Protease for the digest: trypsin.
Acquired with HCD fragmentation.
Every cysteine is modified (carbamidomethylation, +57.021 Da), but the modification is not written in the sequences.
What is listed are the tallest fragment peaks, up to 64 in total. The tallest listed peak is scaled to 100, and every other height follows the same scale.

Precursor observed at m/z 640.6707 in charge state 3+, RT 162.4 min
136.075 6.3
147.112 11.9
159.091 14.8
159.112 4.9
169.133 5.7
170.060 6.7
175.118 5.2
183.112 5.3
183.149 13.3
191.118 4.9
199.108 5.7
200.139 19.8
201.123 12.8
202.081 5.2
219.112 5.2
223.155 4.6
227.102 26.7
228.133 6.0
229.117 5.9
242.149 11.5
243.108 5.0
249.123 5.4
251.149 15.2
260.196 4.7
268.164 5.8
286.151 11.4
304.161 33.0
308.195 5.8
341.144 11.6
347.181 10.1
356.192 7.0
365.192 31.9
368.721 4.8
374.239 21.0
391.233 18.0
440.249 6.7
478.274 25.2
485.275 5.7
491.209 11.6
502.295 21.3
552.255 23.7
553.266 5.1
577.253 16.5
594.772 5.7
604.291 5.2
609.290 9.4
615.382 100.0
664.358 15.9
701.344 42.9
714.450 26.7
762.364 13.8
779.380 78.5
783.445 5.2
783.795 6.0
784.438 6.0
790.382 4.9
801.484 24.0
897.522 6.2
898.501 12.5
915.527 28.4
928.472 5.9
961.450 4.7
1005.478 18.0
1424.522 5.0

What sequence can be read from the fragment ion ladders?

A precursor at m/z 640.6707 with charge 3+ means a neutral mass of 1918.990 Da.

y series from the C-terminal end, starting value H2O + H+ (19.018):
y1 147.112: +128.094 = K
y2 260.196: +113.084 = L/I
y3 374.239: +114.043 = N
y4 502.295: +128.056 = Q
y5 615.382: +113.087 = L/I
y6 714.450: +99.068 = V
y7 801.484: +87.034 = S
y8 915.527: +114.043 = N
Going from the last y ion to the whole peptide (MH+): 1004.47 = a gap (residues unknown)

b ladder as read from the N-terminus, with a proton (1.007) as the base:
b2 228.133: +227.126 = a gap that may be A + R, or L/I + N, or Q + V (this step gives no order)
b3 365.192: +137.059 = H
b4 478.274: +113.082 = L/I
b5 664.358: +186.084 = W
b6 779.380: +115.022 = D
b8 1005.478: +226.098 = a gap that may be E + P (this step gives no order)

Together the steps give [227.126]HLWD[226.098]NSVLQNLK, with each open stretch written as its mass. L is written for L/I.

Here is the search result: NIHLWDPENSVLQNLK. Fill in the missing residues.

- NI: calculated 227.127, observed 227.126
- PE: calculated 226.095, observed 226.098
The peptide's calculated mass is 1918.990 Da.

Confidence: 0.99
What each peak is: y_1 at 147.11, imm W at 159.09, int PE-CO at 199.11, a_2 at 200.14, int NS at 202.08, int IH-CO at 223.16, int PE at 227.10, b_2 at 228.13, int LQ at 242.15, int QN at 243.11, int IH at 251.15, y_2 at 260.20, y_5^2 at 308.20, int PEN at 341.14, b_3-H2O at 347.18, int LQN at 356.19, b_3 at 365.19, y_3 at 374.24, b_4 at 478.27, y_4-NH3 at 485.28, y_4 at 502.30, int HLWD at 552.26, b_10-H2O^2 at 594.77, y_5 at 615.38, b_5 at 664.36, b_12-NH3^2 at 701.34, y_6 at 714.45, b_6-NH3 at 762.36, b_6 at 779.38, y_7 at 801.48, y_8-H2O at 897.52, y_8-NH3 at 898.50, y_8 at 915.53, b_8 at 1005.48